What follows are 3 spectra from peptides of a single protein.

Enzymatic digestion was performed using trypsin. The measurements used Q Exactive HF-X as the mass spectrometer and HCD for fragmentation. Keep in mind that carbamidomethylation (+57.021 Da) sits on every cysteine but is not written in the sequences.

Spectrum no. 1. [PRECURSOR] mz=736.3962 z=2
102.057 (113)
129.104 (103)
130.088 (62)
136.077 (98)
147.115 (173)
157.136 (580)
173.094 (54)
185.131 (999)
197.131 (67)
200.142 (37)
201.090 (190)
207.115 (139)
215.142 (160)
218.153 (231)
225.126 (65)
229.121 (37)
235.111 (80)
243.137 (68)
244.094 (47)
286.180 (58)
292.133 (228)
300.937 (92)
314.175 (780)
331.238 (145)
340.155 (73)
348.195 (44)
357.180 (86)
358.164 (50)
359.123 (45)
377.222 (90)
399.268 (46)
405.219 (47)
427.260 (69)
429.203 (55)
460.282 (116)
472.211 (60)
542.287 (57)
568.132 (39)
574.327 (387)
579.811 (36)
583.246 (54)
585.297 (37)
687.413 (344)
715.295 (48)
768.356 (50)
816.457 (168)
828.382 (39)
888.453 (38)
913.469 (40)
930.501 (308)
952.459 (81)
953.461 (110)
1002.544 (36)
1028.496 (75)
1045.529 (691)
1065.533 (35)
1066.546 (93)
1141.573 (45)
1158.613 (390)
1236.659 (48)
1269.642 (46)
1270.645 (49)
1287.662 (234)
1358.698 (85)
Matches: {"LAELDNEINELAK": "99%"}
Identified fragments: 102.057 imm E | 129.104 y1-H2O | 130.088 y1-NH3 | 147.115 y1 | 157.136 a2 | 173.094 int. AE-CO | 185.131 b2 | 200.142 y2-H2O | 201.090 int. AE | 215.142 int. EL-CO | 218.153 y2 | 225.126 int. EL-H2O | 229.121 int. LD | 243.137 int. EL | 244.094 int. NE | 286.180 a3 | 314.175 b3 | 331.238 y3 | 340.155 int. ELD-H2O | 357.180 int. NEI | 358.164 int. ELD | 359.123 int. DNE | 399.268 a4 | 427.260 b4 | 429.203 int. AELD | 460.282 y4 | 472.211 int. ELDN | 542.287 b5 | 574.327 y5 | 579.811 y10^2+ | 687.413 y6 | 768.356 b7-NH3 | 816.457 y7 | 913.469 y8-NH3 | 930.501 y8 | 1028.496 y9-NH3 | 1045.529 y9 | 1158.613 y10 | 1269.642 y11-H2O | 1270.645 y11-H2O M+1 | 1287.662 y11 | 1358.698 y12

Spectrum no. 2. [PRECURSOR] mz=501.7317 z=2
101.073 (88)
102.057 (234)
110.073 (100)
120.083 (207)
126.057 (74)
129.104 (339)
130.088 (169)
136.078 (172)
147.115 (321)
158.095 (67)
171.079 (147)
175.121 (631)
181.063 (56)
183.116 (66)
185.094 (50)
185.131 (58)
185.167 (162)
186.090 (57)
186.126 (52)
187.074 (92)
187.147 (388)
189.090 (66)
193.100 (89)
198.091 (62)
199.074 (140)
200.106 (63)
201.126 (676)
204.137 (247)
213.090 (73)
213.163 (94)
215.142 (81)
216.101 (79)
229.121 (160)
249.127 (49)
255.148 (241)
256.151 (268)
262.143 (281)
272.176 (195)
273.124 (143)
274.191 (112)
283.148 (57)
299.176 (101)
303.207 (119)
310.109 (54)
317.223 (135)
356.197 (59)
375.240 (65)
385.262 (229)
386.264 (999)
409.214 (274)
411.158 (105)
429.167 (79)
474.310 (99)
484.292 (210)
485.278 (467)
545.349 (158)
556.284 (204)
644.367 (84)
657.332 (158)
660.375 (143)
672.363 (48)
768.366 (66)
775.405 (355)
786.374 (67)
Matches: {"ESETFFDK": "99%"}
Identified fragments: 102.057 a1 | 120.083 imm F | 129.104 y1-H2O | 130.088 y1-NH3 | 147.115 y1 | 189.090 a2 | 199.074 b2-H2O | 262.143 y2 | 409.214 y3 | 429.167 b4-H2O | 556.284 y4 | 657.332 y5 | 768.366 y6-H2O | 786.374 y6
Another precursor seems to contribute: DLDDAVTVR [z=2] - 175.121 y1 | 229.121 b2 | 274.191 y2 | 375.240 y3 | 474.310 y4 | 545.349 y5 | 660.375 y6 | 775.405 y7

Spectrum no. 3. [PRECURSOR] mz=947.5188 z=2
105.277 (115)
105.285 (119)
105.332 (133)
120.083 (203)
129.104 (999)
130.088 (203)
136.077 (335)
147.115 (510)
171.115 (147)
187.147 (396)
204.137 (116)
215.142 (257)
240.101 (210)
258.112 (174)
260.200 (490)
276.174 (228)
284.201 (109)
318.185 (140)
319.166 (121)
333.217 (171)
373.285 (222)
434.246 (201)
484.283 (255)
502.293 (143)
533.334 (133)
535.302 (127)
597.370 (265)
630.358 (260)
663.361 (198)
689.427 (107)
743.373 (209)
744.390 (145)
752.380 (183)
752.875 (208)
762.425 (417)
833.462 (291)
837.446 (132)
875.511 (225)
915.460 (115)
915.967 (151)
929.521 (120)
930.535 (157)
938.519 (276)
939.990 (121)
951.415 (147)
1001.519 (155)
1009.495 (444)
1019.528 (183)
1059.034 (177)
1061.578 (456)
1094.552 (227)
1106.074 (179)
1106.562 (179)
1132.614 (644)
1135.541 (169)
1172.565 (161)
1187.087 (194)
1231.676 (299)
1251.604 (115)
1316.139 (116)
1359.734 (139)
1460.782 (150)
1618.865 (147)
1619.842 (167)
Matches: {"KFSATQVAGEWNTTLIK": "99%"}
Identified fragments: 120.083 imm F | 129.104 y1-H2O | 130.088 y1-NH3 | 147.115 y1 | 240.101 int. AGE-H2O | 258.112 int. AGE | 260.200 y2 | 276.174 b2 | 373.285 y3 | 434.246 b4 | 663.361 b6 | 689.427 y6 | 752.380 b14-H2O^2+ | 762.425 b7 | 833.462 b8 | 875.511 y7 | 938.519 parent-H2O^2+ | 1001.519 b10-H2O | 1019.528 b10 | 1061.578 y9 | 1132.614 y10 | 1231.676 y11 | 1359.734 y12 | 1460.782 y13 | 1618.865 y15

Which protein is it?
P-type Ca(2+) transporter (RAK27_13130, A0AAW9K151, Carnobacterium maltaromaticum).

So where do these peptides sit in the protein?
ESETFFDK (29-36), KFSATQVAGEWNTTLIK (435-451), LAELDNEINELAK (477-489).

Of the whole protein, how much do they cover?
Out of 880 residues, 38; that is 4%.